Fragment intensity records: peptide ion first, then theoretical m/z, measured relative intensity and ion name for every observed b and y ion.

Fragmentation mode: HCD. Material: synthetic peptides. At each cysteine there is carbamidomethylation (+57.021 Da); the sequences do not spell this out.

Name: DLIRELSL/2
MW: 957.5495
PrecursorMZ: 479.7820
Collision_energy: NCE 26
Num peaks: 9
132.102 100 y1
219.134 56 y2
229.118 23 b2
414.235 11 b7^2
617.362 32 y5
627.346 20 b5
730.446 82 y6
740.430 73 b6
827.462 93 b7

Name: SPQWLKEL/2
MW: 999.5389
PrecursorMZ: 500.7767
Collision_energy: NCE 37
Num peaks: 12
132.102 48 y1
185.092 57 b2
261.145 8 y2
313.151 29 b3
389.239 100 y3
457.261 17 y7^2
499.230 23 b4
502.324 26 y4
612.314 11 b5
688.403 20 y5
816.461 9 y6
869.452 4 b7

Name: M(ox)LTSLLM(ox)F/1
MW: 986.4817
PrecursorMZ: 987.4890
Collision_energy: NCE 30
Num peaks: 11
261.127 100 b2
313.122 66 y2
362.174 41 b3
426.206 35 y3
449.206 26 b4
539.290 6 y4
562.291 36 b5
626.322 6 y5
675.375 16 b6
727.370 4 y6
822.410 3 b7

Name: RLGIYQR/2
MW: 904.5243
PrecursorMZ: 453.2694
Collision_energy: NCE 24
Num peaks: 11
175.119 100 y1
270.192 8 b2
302.184 7 b5^2
303.178 6 y2
327.214 6 b3
440.298 60 b4
466.241 8 y3
603.361 56 b5
636.346 35 y5
731.420 81 b6
749.430 83 y6

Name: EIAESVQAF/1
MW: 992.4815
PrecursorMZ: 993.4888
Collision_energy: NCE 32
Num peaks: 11
166.086 69 y1
237.123 8 y2
243.134 85 b2
314.171 100 b3
365.182 30 y3
443.214 56 b4
464.250 8 y4
530.246 44 b5
629.314 18 b6
757.373 8 b7
828.410 7 b8

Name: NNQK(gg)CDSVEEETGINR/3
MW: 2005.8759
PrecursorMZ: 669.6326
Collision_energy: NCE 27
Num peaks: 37
175.119 7 y1
229.093 18 b2
280.661 5 y5^2
289.162 22 y2
345.182 1 y6^2
357.152 15 b3
402.246 13 y3
409.704 2 y7^2
437.677 2 b6^2
459.267 70 y4
474.225 4 y8^2
481.193 10 b7^2
523.759 1 y9^2
530.727 7 b8^2
560.315 87 y5
595.249 9 b9^2
599.290 10 b4
659.770 7 b10^2
689.358 68 y6
704.804 4 y12^2
724.291 4 b11^2
759.320 3 b5
774.815 2 b12^2
803.326 1 b13^2
818.400 82 y7
825.873 21 y13^2
874.347 6 b6
889.902 6 y14^2
947.443 100 y8
961.379 13 b7
1046.511 12 y9
1060.448 11 b8
1133.543 6 y10
1189.490 4 b9
1248.570 3 y11
1318.533 1 b10
1408.601 2 y12

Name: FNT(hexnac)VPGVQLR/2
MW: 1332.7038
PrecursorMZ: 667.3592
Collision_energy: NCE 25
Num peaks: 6
262.119 12 b2
335.206 5 y6^2
572.352 2 y5
669.404 100 y6
768.473 7 y7
1072.600 1 y8